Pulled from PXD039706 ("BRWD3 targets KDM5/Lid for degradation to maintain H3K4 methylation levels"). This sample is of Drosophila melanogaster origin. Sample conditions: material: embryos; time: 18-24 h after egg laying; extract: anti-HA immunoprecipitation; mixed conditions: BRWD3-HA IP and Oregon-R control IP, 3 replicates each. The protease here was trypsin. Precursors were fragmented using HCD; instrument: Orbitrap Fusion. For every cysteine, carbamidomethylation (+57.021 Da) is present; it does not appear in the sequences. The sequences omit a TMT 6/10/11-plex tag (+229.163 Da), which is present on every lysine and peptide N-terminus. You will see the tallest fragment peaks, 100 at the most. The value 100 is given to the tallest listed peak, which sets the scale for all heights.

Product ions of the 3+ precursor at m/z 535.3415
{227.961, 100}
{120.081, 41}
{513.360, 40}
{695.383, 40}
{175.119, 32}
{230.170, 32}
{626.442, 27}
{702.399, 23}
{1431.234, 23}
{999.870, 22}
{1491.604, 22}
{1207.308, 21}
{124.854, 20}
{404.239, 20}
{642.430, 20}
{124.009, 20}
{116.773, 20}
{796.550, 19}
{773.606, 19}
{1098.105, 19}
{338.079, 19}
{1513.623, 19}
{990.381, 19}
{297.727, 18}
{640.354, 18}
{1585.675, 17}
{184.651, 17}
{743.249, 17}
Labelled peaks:
175.12 → y1 +R
695.38 → y6
513.36 → b3 +LAV
626.44 → b4 +L
796.55 → b6 +LG
230.17 → tag ion
Possible peptides:
  LAVLLGLPQPPTR (strong, 90%)
PTMs: only the fixed ones | Formula: C72[13C]4H131N18[15N]O18 | Calculated mass: 1603.0024 Da | Explained intensity: 26% | Bond coverage: 5 of 12 | Order taken from the database: L1-V3, L5-G6, P8-T12